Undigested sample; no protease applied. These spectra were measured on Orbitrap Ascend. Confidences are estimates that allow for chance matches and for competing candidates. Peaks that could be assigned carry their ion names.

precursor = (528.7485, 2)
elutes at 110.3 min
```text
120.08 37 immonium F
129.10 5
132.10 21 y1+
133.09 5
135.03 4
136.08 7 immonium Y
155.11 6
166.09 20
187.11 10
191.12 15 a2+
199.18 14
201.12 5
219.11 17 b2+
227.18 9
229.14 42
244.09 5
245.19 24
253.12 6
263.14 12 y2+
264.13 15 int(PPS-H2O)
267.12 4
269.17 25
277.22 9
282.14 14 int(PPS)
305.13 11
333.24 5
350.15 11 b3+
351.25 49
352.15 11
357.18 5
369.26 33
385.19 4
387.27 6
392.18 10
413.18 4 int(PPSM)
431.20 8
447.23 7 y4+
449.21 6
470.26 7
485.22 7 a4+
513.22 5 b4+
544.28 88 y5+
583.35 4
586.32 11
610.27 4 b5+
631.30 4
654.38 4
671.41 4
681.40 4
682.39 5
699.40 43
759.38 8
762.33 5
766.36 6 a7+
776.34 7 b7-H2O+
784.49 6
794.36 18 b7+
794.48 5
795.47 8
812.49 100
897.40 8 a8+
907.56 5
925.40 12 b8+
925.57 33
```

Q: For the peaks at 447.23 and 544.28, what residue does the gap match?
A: Gap 97.05: proline (P), residue mass 97.05.

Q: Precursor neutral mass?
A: 1055.482 Da, the result of (m/z minus 1.00728) times 2.

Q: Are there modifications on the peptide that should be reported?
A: The answer is no.

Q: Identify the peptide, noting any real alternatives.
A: FAMYPPSMI
Posterior probability: 99%

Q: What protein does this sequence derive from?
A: G1/S-specific cyclin-D2 (CCND2, P30279), residues 194 to 202 (not unique: other genes encoding it, 1).

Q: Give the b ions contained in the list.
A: b2, b3, b4, b5, b7 and b8.

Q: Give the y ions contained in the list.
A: y1, y2, y4 and y5.

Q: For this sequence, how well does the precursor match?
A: The error is +0.4 ppm, given a calculated m/z of 528.7483.